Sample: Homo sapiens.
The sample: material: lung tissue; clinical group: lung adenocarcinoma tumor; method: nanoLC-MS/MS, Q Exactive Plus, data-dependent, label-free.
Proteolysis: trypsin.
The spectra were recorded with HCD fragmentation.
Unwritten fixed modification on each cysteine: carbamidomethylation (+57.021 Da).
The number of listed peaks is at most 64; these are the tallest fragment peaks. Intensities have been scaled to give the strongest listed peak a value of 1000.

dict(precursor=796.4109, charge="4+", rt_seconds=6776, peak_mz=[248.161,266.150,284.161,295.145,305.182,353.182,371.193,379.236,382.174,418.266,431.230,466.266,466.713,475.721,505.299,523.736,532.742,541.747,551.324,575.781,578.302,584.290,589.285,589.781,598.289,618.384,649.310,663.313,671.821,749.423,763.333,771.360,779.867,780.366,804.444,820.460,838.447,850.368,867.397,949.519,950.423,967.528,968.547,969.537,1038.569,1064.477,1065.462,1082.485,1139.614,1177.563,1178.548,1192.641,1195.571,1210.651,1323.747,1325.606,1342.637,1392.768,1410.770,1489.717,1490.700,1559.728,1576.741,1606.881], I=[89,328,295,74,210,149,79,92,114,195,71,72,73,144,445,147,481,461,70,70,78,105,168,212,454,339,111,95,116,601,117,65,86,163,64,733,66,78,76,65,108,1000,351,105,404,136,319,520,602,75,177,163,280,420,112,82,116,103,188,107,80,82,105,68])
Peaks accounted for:
248.161: y(2)
266.150: internal SPV-H2O
284.161: internal SPV
295.145: internal FF
305.182: y(3)
371.193: internal SPVS
382.174: b(7)-NH3^2
418.266: y(4)
431.230: internal FSPV
475.721: b(9)-H2O^2
505.299: y(5)
532.742: b(10)-H2O^2
541.747: b(10)^2
578.302: b(5)
589.285: b(11)-H2O^2
589.781: b(11)-NH3^2
598.289: b(11)^2
618.384: y(6)
663.313: b(12)-NH3^2
671.821: b(12)^2
749.423: y(7)
763.333: b(7)-NH3
779.867: b(14)-H2O^2
780.366: b(7)
820.460: y(8)
850.368: b(8)-NH3
867.397: b(8)
949.519: y(9)-H2O
967.528: y(9)
1038.569: y(10)
1064.477: b(10)-H2O
1065.462: b(10)-NH3
1082.485: b(10)
1139.614: y(11)
1177.563: b(11)-H2O
1178.548: b(11)-NH3
1192.641: y(12)-H2O
1195.571: b(11)
1210.651: y(12)
1323.747: y(13)
1325.606: b(12)-NH3
1342.637: b(12)
1392.768: y(14)-H2O
1410.770: y(14)
1489.717: b(13)
1576.741: b(14)
1606.881: y(16)
Interpretation: QLAHQSN[+0.9840]STNIFFSPVSIATAFAMLSLGTK
Reliability: 0.70
Other contenders: Q[+0.9840]LAHQSNSTNIFFSPVSIATAFAMLSLGTK [0.15]; QLAHQ[+0.9840]SNSTNIFFSPVSIATAFAMLSLGTK [0.10]
Positional isomers that this scan does not fully resolve.